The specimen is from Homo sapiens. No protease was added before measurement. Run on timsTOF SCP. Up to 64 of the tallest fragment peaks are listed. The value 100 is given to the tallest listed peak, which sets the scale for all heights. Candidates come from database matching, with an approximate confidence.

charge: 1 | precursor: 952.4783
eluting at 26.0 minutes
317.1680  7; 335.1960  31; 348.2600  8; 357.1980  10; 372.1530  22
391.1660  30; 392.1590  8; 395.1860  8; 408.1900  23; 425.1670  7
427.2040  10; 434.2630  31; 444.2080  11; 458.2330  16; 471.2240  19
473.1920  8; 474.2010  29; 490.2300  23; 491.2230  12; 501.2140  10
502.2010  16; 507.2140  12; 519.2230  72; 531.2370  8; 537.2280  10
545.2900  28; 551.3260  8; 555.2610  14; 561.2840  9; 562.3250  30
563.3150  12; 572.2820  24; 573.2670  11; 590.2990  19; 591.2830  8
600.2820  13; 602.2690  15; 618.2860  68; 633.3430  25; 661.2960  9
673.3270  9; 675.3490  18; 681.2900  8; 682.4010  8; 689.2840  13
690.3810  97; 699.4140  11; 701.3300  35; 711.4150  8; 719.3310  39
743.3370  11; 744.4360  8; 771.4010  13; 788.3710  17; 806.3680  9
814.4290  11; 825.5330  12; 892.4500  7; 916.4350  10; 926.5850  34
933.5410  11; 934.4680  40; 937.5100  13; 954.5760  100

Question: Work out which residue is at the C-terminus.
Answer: Lysine, i.e. K.

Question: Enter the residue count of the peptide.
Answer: Peptide length = 9 residues.

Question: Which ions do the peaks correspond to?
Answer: y3 = 335.20 | internal-DGAQ = 372.15 | b4 = 391.17 | y4 = 434.26 | a5 = 491.22 | b5-H2O = 501.21 | b5-NH3 = 502.20 | b5 = 519.22 | y5-NH3 = 545.29 | y5 = 562.33 | a6 = 590.30 | b6-H2O = 600.28 | b6 = 618.29 | y6 = 633.34 | y7 = 690.38 | b7-H2O = 701.33 | b7 = 719.33 | b8-H2O = 788.37 | b8 = 806.37 | precursor-H2O = 934.47

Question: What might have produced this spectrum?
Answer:
1. FDGAQVTSK (confident, 99%)

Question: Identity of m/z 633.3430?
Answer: The peak at m/z 633.3430 comes from y6, that is, the last 6 residues (AQVTSK), charge 1+.

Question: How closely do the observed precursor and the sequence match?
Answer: Against the calculated m/z of 952.4734, the error is +5.1 ppm.

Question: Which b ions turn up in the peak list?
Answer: b4, b5, b6, b7 and b8.

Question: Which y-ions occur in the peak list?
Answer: y3, y4, y5, y6 and y7.